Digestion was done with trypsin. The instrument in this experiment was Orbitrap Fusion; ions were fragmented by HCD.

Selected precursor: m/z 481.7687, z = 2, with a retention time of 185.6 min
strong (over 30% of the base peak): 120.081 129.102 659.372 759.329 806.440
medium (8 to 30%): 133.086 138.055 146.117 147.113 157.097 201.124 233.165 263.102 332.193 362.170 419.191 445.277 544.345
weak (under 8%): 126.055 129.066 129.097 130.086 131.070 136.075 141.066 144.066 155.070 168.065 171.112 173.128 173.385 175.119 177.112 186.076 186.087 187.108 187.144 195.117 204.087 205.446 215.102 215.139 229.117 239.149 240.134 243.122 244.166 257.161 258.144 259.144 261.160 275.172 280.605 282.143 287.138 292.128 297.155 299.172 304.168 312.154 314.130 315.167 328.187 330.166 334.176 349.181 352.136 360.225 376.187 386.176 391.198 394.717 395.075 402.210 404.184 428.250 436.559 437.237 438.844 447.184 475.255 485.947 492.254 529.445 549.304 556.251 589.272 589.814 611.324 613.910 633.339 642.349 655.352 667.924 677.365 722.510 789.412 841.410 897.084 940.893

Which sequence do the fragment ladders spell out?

The precursor ion (m/z 481.7687, charge 2+) has a neutral mass of 961.523 Da.

We read the y series from the C-terminus, starting from water plus a proton (19.018):
y1 147.113: +128.095 = K
y2 275.172: +128.059 = Q
y3 332.193: +57.021 = G
y4 445.277: +113.084 = L/I
y5 544.345: +99.068 = V
y6 659.372: +115.027 = D
y7 806.440: +147.068 = F
Gap between the last y ion and the whole peptide (MH+): 156.09 = possibly R, or G + V (order not shown)

The b ladder begins at 1.007 (a proton) and is read from the N-terminus:
b(n) 157.097: +156.090 = possibly R, or G + V (order not shown)
b(n) 304.168: +147.071 = F
b(n) 419.191: +115.023 = D

Partial sequence: [156.090]FDVLGQK. Any L could be I.

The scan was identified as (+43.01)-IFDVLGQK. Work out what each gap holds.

Gap 156.090 -> (+43.01)-I (156.090)
The whole peptide comes to 961.523 Da, against 961.523 measured.

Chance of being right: 0.85
Annotated peaks: {"Imm-F": 120.08, "a1": 129.10, "y1-NH3": 130.09, "y1": 147.11, "b1": 157.10, "internal-LG": 171.11, "internal-GQ": 186.09, "internal-DV-CO": 187.11, "internal-DV": 215.10, "y2-H2O": 257.16, "y2-NH3": 258.14, "internal-FD": 263.10, "y2": 275.17, "internal-LGQ": 299.17, "b2": 304.17, "y3-NH3": 315.17, "internal-DVL": 328.19, "y3": 332.19, "internal-FDV": 362.17, "a3": 391.20, "y7-H2O(2+)": 394.72, "b3": 419.19, "y4-NH3": 428.25, "y4": 445.28, "internal-FDVL": 475.26, "y5": 544.35, "y6-NH3": 642.35, "y6": 659.37, "y7-NH3": 789.41, "y7": 806.44}